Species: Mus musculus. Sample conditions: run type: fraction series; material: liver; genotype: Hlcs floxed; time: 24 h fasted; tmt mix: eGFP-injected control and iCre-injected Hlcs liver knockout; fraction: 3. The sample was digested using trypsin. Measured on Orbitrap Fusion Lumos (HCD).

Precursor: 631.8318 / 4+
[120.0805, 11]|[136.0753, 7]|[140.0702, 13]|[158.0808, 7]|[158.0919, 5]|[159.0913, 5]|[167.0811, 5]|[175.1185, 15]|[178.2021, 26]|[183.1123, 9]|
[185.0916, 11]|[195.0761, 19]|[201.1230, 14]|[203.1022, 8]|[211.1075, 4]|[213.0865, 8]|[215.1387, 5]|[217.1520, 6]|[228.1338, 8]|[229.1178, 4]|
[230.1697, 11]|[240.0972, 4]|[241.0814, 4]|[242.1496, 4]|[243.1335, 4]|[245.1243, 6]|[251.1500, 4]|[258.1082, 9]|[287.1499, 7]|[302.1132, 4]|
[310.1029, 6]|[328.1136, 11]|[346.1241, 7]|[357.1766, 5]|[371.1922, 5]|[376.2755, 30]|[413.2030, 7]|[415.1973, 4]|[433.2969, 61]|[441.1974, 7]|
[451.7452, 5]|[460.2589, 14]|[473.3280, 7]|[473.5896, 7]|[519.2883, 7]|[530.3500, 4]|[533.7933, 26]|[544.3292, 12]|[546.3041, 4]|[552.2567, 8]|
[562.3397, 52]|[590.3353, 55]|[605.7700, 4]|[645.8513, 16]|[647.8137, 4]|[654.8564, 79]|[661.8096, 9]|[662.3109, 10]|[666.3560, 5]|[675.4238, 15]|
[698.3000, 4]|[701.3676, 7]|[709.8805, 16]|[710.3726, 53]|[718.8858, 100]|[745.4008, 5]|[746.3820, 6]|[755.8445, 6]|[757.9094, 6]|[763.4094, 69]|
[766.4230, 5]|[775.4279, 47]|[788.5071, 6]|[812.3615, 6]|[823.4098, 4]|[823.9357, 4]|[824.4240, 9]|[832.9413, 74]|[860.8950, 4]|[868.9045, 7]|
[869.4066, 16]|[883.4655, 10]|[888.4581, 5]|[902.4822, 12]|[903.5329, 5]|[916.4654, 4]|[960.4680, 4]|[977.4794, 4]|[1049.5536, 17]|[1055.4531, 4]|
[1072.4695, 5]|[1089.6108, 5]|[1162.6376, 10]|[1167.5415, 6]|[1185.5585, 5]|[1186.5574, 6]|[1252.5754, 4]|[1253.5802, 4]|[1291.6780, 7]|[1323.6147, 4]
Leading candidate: LNEQYEHASIHLWDLLEGK(tmt) - firm, 99%
Chemical formula: C112[13C]4H175N28[15N]O34
Precursor mass error: +0.8 ppm
Explained intensity: 21%
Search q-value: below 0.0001
Peak labels:
imm Y 136.0753
imm W 159.0913
b2-NH3 211.1075
y2++ 217.1520
b2 228.1338
cleaved tag 230.1697
b3 357.1766
y1 376.2755
y2 433.2969
y3-H2O 544.3292
y3 562.3397
b11++ 661.8096
b11++ isotope 662.3109
y4 675.4238
y5 788.5071
b14++ 868.9045
y6 903.5329
b9 1072.4695
y7 1089.6108
b10-H2O 1167.5415
b10 1185.5585
b10 isotope 1186.5574